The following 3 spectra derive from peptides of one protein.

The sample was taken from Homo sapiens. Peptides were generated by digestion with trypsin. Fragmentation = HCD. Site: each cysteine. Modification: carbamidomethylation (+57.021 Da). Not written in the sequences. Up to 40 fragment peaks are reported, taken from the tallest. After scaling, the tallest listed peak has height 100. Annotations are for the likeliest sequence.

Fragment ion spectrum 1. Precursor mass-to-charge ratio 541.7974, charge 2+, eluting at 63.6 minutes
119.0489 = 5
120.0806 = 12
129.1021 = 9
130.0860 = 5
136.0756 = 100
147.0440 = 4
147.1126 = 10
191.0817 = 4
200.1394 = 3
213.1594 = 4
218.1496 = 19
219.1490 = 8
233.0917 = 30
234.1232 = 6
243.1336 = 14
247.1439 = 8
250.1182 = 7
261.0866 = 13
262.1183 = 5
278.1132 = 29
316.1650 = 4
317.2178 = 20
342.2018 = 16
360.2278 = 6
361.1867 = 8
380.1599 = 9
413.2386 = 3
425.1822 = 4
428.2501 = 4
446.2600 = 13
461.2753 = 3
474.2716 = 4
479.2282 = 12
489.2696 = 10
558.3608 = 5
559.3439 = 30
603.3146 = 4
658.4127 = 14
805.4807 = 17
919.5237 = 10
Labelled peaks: 147.1126 (y(1) +K), 218.1496 (y(2) +A), 317.2178 (y(3) +V), 446.2600 (y(4) +Q(+0.98)), 559.3439 (y(5) +L), 658.4127 (y(6) +V), 805.4807 (y(7) +F), 919.5237 (y(8) +N), 278.1132 (b(2) +YN), 425.1822 (b(3) +F), 129.1021 (y(1)-H2O), 130.0860 (y(1)-NH3), 200.1394 (y(2)-H2O), 428.2501 (y(4)-H2O), 261.0866 (b(2)-NH3), 250.1182 (a(2)), 213.1594 (int. VL), 219.1490 (int. FV-CO), 234.1232 (int. NF-CO), 243.1336 (int. LQ(+0.98)), 247.1439 (int. FV), 262.1183 (int. NF), 342.2018 (int. VLQ(+0.98)), 360.2278 (int. FVL), 361.1867 (int. NFV), 413.2386 (int. LQ(+0.98)VA), 474.2716 (int. NFVL), 489.2696 (int. FVLQ(+0.98)), 120.0806 (imm(F)), 136.0756 (imm(Y))
Candidates:
1) YNFVLQ(+0.98)VAK, 99%

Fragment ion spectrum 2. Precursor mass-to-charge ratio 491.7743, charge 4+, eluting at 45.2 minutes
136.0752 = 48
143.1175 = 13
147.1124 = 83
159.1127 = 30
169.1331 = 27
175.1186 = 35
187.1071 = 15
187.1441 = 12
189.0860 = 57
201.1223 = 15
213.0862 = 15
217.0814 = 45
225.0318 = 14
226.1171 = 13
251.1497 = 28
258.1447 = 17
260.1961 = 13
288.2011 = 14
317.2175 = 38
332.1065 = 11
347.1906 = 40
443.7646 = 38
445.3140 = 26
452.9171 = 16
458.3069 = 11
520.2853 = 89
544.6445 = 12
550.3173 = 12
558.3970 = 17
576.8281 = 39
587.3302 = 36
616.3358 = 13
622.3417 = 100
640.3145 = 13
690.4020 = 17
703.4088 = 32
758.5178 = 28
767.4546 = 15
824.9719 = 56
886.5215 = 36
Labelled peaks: 147.1124 (y(1) +K), 260.1961 (y(2) +L), 317.2175 (y(3) +G), 159.1127 (y(3)++), 445.3140 (y(4) +K), 558.3970 (y(5) +L), 758.5178 (y(7) +SL), 703.4088 (y(12)++), 767.4546 (y(13)++ +K), 824.9719 (y(14)++ +D), 550.3173 (y(14)+++), 622.3417 (y(16)+++ +SE), 187.1071 (b(2) +VS), 332.1065 (int. SED)
Candidates:
1) VSEDKSREFQSLLKGLK, 99%

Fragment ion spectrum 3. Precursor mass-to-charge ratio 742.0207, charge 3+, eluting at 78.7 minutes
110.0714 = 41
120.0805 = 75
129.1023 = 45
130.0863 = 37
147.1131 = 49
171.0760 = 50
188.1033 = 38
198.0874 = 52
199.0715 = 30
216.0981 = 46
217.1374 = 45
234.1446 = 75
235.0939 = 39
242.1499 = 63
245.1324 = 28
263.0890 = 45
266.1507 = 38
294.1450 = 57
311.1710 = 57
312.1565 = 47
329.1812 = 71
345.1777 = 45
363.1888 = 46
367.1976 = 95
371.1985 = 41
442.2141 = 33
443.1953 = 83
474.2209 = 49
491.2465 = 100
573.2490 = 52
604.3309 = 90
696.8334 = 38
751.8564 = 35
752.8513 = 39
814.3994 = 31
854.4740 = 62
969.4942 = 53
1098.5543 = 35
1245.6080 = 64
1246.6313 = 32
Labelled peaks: 147.1131 (y(1) +K), 234.1446 (y(2) +S), 363.1888 (y(3) +E), 491.2465 (y(4) +Q), 604.3309 (y(5) +I), 371.1985 (y(6)++ +H), 854.4740 (y(7) +L), 969.4942 (y(8) +D), 1098.5543 (y(9) +E), 1245.6080 (y(10) +F), 696.8334 (y(11)++ +M(+15.99)), 216.0981 (b(2) +QS), 329.1812 (b(3) +L), 129.1023 (y(1)-H2O), 130.0863 (y(1)-NH3), 345.1777 (y(3)-H2O), 474.2209 (y(4)-NH3), 751.8564 (y(12)-H2O++), 198.0874 (b(2)-H2O), 199.0715 (b(2)-NH3), 311.1710 (b(3)-H2O), 312.1565 (b(3)-NH3), 442.2141 (b(4)-H2O), 443.1953 (b(4)-NH3), 573.2490 (b(5)-H2O), 814.3994 (b(7)-H2O), 188.1033 (a(2)), 217.1374 (int. LM-CO), 235.0939 (int. MM-CO), 242.1499 (int. LQ), 245.1324 (int. LM), 263.0890 (int. MM), 110.0714 (imm(H)), 120.0805 (imm(F))
Candidates:
1) QSLMMLQM(+15.99)FEDLHIQESK, 98%

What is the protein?
Multimerin-1 (MMRN1, Q13201).

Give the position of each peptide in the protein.
VSEDKSREFQSLLKGLK (363-379), QSLMMLQMFEDLHIQESK (556-573), YNFVLQVAK (796-804).

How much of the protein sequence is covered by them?
covered=44; length=1228 residues; coverage=4%